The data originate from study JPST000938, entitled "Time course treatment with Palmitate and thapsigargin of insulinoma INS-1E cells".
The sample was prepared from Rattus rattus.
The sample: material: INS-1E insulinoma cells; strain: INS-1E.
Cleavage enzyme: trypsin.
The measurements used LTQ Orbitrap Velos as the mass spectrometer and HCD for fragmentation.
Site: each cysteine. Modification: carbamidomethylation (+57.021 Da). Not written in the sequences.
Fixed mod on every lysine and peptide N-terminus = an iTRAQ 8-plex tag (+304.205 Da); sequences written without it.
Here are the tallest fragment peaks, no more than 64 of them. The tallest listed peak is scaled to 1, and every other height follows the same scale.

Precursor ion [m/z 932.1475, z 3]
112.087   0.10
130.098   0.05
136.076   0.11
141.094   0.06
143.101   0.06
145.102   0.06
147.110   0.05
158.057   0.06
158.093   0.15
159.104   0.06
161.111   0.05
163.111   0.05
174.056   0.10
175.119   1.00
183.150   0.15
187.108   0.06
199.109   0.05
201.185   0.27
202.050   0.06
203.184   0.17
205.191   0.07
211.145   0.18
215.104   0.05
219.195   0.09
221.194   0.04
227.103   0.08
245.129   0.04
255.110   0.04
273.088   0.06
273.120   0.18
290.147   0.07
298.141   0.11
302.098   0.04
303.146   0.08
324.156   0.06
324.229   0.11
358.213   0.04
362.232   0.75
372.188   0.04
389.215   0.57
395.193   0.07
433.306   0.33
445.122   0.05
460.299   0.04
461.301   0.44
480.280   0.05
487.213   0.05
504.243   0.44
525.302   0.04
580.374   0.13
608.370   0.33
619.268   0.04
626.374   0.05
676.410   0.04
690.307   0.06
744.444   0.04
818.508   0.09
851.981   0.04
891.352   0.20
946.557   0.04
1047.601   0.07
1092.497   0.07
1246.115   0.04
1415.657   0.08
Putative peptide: GVFPLLYREPPEAIW(diox)ADDVDR
Certainty: 90%
Backbone bonds with an ion: 12 of 20
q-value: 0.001
Source protein: Pyruvate kinase PKLR (Pklr, P12928)
Observed mass: 2793.421 Da
Order not shown by the fragments: P4-L5, L6-E9, P10-E12, A13-W15
Fragment assignments: 175.119 -> y1 | 362.232 -> b1 | 389.215 -> y3 | 504.243 -> y4 | 461.301 -> b2 | 433.306 -> a2 | 608.370 -> b3 | 891.352 -> y7-17 | 211.145 -> internal PL | 273.120 -> y2-17 | 183.150 -> internal PL-28 | 158.093 -> y1-17 | 580.374 -> a3 | 298.141 -> internal PEA | 324.229 -> internal PLL | 136.076 -> immonium Y | 112.087 -> immonium R-17 | 818.508 -> b5 | 227.103 -> internal EP | 1415.657 -> y12 | 290.147 -> y2 | 395.193 -> internal PPEA | 1092.497 -> y9 | 690.307 -> y6 | 187.108 -> internal DV-28 | 324.156 -> internal EPP | 215.104 -> internal DV | 487.213 -> y4-17 | 199.109 -> internal EP-28 | 245.129 -> internal FP | 372.188 -> y3-17 | 851.981 -> b12^2+ | 358.213 -> internal FPL | 302.098 -> internal ADD | 619.268 -> y5